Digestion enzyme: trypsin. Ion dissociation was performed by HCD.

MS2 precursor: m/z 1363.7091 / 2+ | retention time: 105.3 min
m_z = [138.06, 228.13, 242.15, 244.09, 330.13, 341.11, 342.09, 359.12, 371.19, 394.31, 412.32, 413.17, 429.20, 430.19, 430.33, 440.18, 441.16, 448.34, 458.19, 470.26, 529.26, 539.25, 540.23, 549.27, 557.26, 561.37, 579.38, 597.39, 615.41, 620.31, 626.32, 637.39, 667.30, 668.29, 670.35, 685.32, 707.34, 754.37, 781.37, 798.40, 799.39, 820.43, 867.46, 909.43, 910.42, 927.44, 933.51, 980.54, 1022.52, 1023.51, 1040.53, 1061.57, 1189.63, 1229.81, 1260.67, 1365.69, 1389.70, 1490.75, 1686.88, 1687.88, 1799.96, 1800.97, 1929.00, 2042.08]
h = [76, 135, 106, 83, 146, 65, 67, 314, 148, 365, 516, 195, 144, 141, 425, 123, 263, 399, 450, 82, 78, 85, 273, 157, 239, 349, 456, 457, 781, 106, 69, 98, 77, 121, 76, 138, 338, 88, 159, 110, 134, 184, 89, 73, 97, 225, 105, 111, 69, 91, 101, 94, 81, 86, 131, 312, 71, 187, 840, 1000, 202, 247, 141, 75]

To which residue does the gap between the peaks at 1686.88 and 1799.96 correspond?
Gap of 113.08 observed, consistent with residue mass 113.08 for leucine or isoleucine (L/I).

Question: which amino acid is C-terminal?
That is lysine (K).

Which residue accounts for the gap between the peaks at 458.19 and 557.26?
Observed difference: 99.07. Matching residue: valine (V). Residue mass: 99.07.

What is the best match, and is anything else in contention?
QDDVVQLELPVTEAQQLLSAC[+57.0215]LEK (confidence 0.90)

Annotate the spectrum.
549.27 [y4] | 620.31 [y5] | 707.34 [y6] | 820.43 [y7] | 933.51 [y8] | 1061.57 [y9] | 1189.63 [y10] | 1260.67 [y11] | 1389.70 [y12] | 1490.75 [y13] | 1686.88 [y15] | 1799.96 [y16] | 1929.00 [y17] | 2042.08 [y18] | 244.09 [b2] | 359.12 [b3] | 458.19 [b4] | 557.26 [b5] | 685.32 [b6] | 798.40 [b7] | 927.44 [b8] | 1040.53 [b9] | 341.11 [b3-H2O] | 342.09 [b3-NH3] | 440.18 [b4-H2O] | 441.16 [b4-NH3] | 539.25 [b5-H2O] | 540.23 [b5-NH3] | 667.30 [b6-H2O] | 668.29 [b6-NH3] | 781.37 [b7-NH3] | 909.43 [b8-H2O] | 910.42 [b8-NH3] | 1022.52 [b9-H2O] | 1023.51 [b9-NH3] | 430.19 [a4] | 529.26 [a5] | 228.13 [internal VQ] | 242.15 [internal QL] | 330.13 [internal DDV] | 371.19 [internal QLE] | 429.20 [internal DDVV] | 470.26 [internal VQLE] | 626.32 [internal PVTEAQ] | 1687.88 [y15 13C] | 1800.97 [y16 13C]